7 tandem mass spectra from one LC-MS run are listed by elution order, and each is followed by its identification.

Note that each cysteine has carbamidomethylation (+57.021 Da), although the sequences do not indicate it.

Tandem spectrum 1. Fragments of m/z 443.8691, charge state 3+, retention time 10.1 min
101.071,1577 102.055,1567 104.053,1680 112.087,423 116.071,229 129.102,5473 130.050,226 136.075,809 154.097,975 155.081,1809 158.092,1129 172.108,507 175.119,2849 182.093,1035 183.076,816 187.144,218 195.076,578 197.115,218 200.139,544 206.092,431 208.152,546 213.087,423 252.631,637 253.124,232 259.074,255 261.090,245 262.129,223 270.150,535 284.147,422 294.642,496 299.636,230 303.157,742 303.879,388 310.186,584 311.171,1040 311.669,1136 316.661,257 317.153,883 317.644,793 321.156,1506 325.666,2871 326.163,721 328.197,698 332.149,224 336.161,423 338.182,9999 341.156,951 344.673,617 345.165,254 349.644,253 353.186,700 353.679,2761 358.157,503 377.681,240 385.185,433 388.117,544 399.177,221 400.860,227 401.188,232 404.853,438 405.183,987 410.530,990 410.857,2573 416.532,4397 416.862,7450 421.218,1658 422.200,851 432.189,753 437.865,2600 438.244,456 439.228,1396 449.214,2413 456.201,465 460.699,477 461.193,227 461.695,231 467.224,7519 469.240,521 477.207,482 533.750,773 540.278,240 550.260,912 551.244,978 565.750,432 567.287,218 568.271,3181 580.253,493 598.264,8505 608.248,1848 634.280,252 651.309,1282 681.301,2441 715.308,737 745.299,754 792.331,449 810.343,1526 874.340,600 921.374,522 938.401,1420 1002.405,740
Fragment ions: y2 = 338.182; y4 = 598.264; y3 = 467.224; b5-NH3 = 568.271; y1 = 175.119; prec-H2O³⁺ = 437.865; y5-CH4SO = 681.301; y3-H2O = 449.214; immonium M = 104.053; a1 = 101.071; immonium E = 102.055; y6-CH4SO = 810.343; y2-NH3 = 321.156; y7-CH4SO = 938.401; b4-NH3 = 439.228; y1-NH3 = 158.092; b3-NH3 = 311.171; b2-H2O = 182.093; b2-NH3 = 183.076; immonium Y = 136.075; y8-CH4SO²⁺ = 533.750; y5 = 745.299; b7²⁺ = 432.189; y7 = 1002.405; b6-NH3 = 715.308; b3 = 328.197; y6 = 874.340; b3-H2O = 310.186; int(AK) = 200.139; a2 = 172.108; b6-NH3²⁺ = 358.157; y4-H2O = 580.253; b4-H2O = 438.244; y8²⁺ = 565.750; immonium R-NH3 = 112.087; b5-H2O²⁺ = 284.147; int(ME) = 261.090; y4²⁺ = 299.636; b5-H2O = 567.287
Likeliest peptide: QAKQEM(ox)MEYR [high]
Mods: oxidation on M6 | Species: Homo sapiens | Residues whose order the peaks leave open: Q1-A2

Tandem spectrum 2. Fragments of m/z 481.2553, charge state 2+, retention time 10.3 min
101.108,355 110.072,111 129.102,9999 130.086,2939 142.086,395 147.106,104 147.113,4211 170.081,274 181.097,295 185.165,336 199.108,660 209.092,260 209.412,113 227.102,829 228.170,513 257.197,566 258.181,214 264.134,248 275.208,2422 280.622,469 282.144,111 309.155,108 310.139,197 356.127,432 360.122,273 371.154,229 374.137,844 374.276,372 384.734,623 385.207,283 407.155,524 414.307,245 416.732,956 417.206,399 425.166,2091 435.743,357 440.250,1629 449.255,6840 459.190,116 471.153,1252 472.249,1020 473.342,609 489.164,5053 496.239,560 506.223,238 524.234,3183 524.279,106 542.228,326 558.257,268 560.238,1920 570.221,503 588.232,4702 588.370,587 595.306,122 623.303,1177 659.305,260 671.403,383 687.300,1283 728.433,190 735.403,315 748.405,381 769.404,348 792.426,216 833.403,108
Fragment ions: y1-H2O = 129.102; prec-CH4SO²⁺ = 449.255; y1 = 147.113; y1-NH3 = 130.086; y2 = 275.208; b6 = 687.300; b6-CH4SO = 623.303; prec-H2O²⁺ = 472.249; y2-H2O = 257.197; immonium K = 101.108; b5 = 558.257; a6 = 659.305; y2-NH3 = 258.181; b4 = 459.190
Likeliest peptide: DVPM(ox)VEKK [high]
Mods: oxidation on M4 | Species: Homo sapiens | Residues whose order the peaks leave open: D1-M4

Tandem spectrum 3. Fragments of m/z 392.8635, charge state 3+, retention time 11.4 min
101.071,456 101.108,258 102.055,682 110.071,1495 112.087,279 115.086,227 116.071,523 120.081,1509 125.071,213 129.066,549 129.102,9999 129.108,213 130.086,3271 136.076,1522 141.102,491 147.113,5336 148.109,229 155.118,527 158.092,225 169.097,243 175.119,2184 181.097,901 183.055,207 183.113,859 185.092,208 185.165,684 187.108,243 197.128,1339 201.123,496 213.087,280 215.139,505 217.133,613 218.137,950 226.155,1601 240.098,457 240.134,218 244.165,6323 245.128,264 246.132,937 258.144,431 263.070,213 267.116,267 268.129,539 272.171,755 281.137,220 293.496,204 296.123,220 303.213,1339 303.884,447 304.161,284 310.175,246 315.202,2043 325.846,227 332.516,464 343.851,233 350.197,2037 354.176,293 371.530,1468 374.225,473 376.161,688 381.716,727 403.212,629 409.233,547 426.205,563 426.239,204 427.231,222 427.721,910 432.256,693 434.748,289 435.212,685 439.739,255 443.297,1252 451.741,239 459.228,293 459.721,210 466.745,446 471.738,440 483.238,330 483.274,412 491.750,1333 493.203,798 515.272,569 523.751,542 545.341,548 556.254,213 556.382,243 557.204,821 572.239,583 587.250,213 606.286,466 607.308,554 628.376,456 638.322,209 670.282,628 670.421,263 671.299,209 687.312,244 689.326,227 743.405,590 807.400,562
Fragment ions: y1-H2O = 129.102; y2 = 244.165; y1 = 147.113; y1-NH3 = 130.086; y3 = 315.202; y2-H2O = 226.155; prec-CH4SO³⁺ = 371.530; y4 = 443.297; b2-CH4SO = 181.097; b5-CH4SO = 557.204; b6-CH4SO = 670.282; y9²⁺ = 515.272; y7²⁺ = 409.233; y8²⁺ = 466.745; y9-CH4SO²⁺ = 483.274; y8-CH4SO²⁺ = 434.748; y6 = 670.421; immonium K = 101.108; y5 = 556.382; y9³⁺ = 343.851; b3-CH4SO = 296.123; int(PDM(ox)NI) = 587.250
Likeliest peptide: M(ox)PDM(ox)NIKAPK [high]
Mods: oxidation on M1 and oxidation on M4 | Species: Homo sapiens | Residues whose order the peaks leave open: none

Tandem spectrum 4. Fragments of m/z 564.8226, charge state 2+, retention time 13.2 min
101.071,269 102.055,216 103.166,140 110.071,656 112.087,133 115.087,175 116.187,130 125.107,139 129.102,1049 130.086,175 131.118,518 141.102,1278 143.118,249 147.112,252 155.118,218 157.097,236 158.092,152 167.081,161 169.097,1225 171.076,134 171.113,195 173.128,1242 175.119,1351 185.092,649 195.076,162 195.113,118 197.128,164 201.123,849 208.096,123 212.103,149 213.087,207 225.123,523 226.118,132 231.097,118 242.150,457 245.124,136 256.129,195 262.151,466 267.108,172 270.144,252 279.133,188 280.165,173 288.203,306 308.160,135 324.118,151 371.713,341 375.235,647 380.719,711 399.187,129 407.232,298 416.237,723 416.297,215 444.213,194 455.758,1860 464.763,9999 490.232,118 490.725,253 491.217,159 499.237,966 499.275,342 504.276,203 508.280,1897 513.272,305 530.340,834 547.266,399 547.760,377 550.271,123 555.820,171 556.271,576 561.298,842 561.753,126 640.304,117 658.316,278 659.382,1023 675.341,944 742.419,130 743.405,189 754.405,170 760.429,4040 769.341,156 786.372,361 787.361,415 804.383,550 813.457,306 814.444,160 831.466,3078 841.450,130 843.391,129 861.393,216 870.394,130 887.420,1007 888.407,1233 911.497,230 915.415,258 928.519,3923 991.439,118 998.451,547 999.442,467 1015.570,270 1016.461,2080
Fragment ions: y8²⁺ = 464.763; y6 = 760.429; y8 = 928.519; y7 = 831.466; y9²⁺ = 508.280; y8-H2O²⁺ = 455.758; y1 = 175.119; int(PA-CO) = 141.102; a2 = 173.128; int(PA) = 169.097; y5 = 659.382; b2 = 201.123; y4 = 530.340; y7²⁺ = 416.237; y6²⁺ = 380.719; int(SP) = 185.092; y9-H2O²⁺ = 499.275; y6-H2O²⁺ = 371.713; y7-H2O = 813.457; y2 = 288.203; y7-H2O²⁺ = 407.232; int(PAT) = 270.144; int(SP-CO) = 157.097; y8-NH3 = 911.497; immonium E = 102.055; y3 = 416.297; int(TE-H2O) = 213.087; int(SPA) = 256.129; y6-NH3 = 743.405; b3-H2O = 280.165; prec-H2O²⁺ = 555.820; int(SP-H2O) = 167.081; y7-NH3 = 814.444; y1-NH3 = 158.092; immonium R-NH3 = 112.087; y6-H2O = 742.419; int(PATE) = 399.187; int(TE) = 231.097
Likeliest peptide: LSPATENKLR [high]
Mods: none | Species: Homo sapiens | Residues whose order the peaks leave open: none

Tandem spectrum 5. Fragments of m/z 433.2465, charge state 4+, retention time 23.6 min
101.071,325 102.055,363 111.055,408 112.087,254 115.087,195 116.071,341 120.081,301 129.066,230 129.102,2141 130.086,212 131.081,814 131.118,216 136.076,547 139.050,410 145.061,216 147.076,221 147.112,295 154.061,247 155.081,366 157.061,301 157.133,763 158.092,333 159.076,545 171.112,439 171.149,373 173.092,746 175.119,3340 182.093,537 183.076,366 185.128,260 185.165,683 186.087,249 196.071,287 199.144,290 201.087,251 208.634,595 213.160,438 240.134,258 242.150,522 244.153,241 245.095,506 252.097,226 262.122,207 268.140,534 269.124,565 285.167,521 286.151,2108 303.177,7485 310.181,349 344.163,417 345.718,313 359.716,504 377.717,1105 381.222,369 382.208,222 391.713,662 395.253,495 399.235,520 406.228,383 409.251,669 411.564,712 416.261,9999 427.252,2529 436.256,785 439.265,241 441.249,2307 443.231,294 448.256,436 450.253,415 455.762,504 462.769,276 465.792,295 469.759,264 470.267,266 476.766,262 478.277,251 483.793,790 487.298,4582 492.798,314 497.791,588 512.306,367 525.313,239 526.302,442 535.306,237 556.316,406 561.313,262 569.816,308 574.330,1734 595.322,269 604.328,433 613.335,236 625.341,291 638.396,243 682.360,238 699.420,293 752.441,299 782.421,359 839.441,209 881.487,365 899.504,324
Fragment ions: y3 = 416.261; y2 = 303.177; y4 = 487.298; y1 = 175.119; b8-H2O²⁺ = 441.249; y2-NH3 = 286.151; y5 = 574.330; int(SA-CO) = 131.081; int(AL-CO) = 157.133; a2 = 173.092; int(VL-CO) = 185.165; b7-H2O²⁺ = 391.713; y3²⁺ = 208.634; b9-H2O²⁺ = 497.791; int(SA) = 159.076; int(LQ) = 242.150; y2-H2O = 285.167; y3-NH3 = 399.235; int(PM(ox)) = 245.095; b10-H2O²⁺ = 526.302; int(LG) = 171.112; int(VL) = 213.160; int(PM(ox)V) = 344.163; b8²⁺ = 450.253; y5-H2O = 556.316; int(VV-CO) = 171.149; b2-H2O = 183.076; b8-H2O = 881.487; a1 = 102.055; b7-H2O = 782.421; y1-NH3 = 158.092; immonium Q = 101.071; b8 = 899.504; b11-H2O²⁺ = 569.816; int(PM(ox)VV) = 443.231; int(VV) = 199.144; y4-NH3 = 470.267; int(AL) = 185.128; immonium R-NH3 = 112.087; b2 = 201.087; y4²⁺ = 244.153; b4-H2O = 439.265; b10²⁺ = 535.306; b12-H2O²⁺ = 613.335; int(GS) = 145.061
Likeliest peptide: EAKKPM(ox)VVLGSSALQR [high]
Mods: oxidation on M6 | Species: Homo sapiens | Residues whose order the peaks leave open: E1-A2, K3-V8, L9-G10

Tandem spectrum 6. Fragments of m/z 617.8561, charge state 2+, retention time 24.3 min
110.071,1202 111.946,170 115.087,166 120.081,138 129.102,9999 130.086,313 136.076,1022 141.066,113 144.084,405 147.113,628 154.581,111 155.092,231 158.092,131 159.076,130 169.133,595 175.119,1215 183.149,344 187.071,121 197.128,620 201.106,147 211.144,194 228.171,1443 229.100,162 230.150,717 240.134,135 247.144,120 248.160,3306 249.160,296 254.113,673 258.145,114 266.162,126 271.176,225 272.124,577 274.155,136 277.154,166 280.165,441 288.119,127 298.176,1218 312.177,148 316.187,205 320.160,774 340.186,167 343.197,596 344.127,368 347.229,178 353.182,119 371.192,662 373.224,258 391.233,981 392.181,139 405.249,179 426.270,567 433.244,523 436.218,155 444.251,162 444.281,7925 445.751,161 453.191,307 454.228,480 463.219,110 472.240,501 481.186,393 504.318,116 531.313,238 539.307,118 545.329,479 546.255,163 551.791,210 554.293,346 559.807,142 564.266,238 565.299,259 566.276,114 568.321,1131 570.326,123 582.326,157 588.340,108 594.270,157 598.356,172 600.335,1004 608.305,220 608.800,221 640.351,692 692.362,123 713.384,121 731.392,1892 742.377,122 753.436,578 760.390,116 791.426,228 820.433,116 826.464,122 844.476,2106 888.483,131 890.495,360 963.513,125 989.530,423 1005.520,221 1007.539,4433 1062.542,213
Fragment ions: y1-H2O = 129.102; y4 = 444.281; y9 = 1007.539; y2 = 248.160; y8 = 844.476; y7 = 731.392; b2 = 228.171; int(TPV) = 298.176; y10²⁺ = 568.321; immonium Y = 136.076; b3 = 391.233; y2-H2O = 230.150; y1 = 147.113; int(PV) = 197.128; int(PV-CO) = 169.133; y4-H2O = 426.270; y5 = 545.329; int(TPV-H2O) = 280.165; y9-H2O = 989.530; y1-NH3 = 130.086; int(YL-CO) = 249.160; b3-H2O = 373.224; b7 = 791.426; b2-NH3 = 211.144; int(KYL) = 405.249; y3 = 347.229; y6-H2O = 598.356; int(YL) = 277.154; y10-NH3²⁺ = 559.807; int(YLD) = 392.181; b8 = 888.483; int(DA-CO) = 159.076; int(DAT) = 288.119; y8-H2O = 826.464; y7-H2O = 713.384; int(DA) = 187.071; b4 = 504.318; int(YLDA) = 463.219
Likeliest peptide: VKYLDATPVTK [high]
Mods: none | Species: Homo sapiens | Residues whose order the peaks leave open: D5-A6

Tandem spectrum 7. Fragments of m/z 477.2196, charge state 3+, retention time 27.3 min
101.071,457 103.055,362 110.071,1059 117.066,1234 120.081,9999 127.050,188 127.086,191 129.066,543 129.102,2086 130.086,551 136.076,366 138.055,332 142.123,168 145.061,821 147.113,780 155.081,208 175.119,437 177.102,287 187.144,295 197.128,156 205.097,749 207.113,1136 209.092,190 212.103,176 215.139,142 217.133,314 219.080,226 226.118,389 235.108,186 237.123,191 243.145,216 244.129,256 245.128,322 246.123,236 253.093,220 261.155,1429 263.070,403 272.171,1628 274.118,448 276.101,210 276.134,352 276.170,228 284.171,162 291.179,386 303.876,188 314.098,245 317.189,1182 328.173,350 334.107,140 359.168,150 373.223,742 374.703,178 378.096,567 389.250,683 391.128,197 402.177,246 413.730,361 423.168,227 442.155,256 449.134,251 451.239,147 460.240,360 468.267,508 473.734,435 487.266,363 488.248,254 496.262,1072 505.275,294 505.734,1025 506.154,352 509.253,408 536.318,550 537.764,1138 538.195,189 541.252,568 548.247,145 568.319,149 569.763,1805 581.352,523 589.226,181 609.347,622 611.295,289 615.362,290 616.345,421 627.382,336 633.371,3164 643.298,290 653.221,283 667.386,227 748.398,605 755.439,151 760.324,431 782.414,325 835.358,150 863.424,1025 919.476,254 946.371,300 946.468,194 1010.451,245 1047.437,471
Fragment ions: immonium F = 120.081; y5 = 633.371; y1-H2O = 129.102; y10²⁺ = 569.763; y2 = 261.155; a2 = 117.066; y5²⁺ = 317.189; y10-CH4SO²⁺ = 537.764; int(SF-CO) = 207.113; y8²⁺ = 505.734; y7 = 863.424; b2 = 145.061; y1 = 147.113; int(FG) = 205.097; int(PFK) = 373.223; y3 = 389.250; y6 = 748.398; y9²⁺ = 541.252; int(M(ox)DD) = 378.096; y1-NH3 = 130.086; y4 = 536.318; int(GA) = 129.066; int(GA-CO) = 101.071; b3-H2O = 274.118; y8-CH4SO²⁺ = 473.734; y5-NH3 = 616.345; y9-CH4SO²⁺ = 509.253; int(M(ox)D) = 263.070; int(PFKN) = 487.266; int(FGA) = 276.134; int(PF) = 245.128; int(PF-CO) = 217.133; y11²⁺ = 643.298; y11-CH4SO²⁺ = 611.295; int(FG-CO) = 177.102; y2-NH3 = 244.129; int(DPFK) = 488.248; int(AM(ox)DD) = 449.134; b5-H2O = 402.177; y8 = 1010.451; int(FK) = 276.170; int(FGAM(ox)) = 423.168; int(AM(ox)) = 219.080; y2-H2O = 243.145; int(GAM(ox)) = 276.101; int(GAM(ox)D) = 391.128; y8-CH4SO = 946.468; b2-H2O = 127.050; int(SF) = 235.108; y6²⁺ = 374.703; int(AM(ox)D) = 334.107
Likeliest peptide: GSFGAM(ox)DDPFKNK [high]
Mods: oxidation on M6 | Species: Homo sapiens | Residues whose order the peaks leave open: G1-S2

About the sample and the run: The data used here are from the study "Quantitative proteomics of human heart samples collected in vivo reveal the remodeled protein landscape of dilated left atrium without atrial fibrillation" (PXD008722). Species: Homo sapiens. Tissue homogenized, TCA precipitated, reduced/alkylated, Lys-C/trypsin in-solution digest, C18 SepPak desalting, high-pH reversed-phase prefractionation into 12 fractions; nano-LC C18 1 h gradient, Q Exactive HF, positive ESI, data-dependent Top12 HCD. Experimental condition: material: right atrium biopsy; clinical group: mitral valve regurgitation; fraction: 2. The peptides result from digestion with trypsin. Peptides were fragmented with HCD.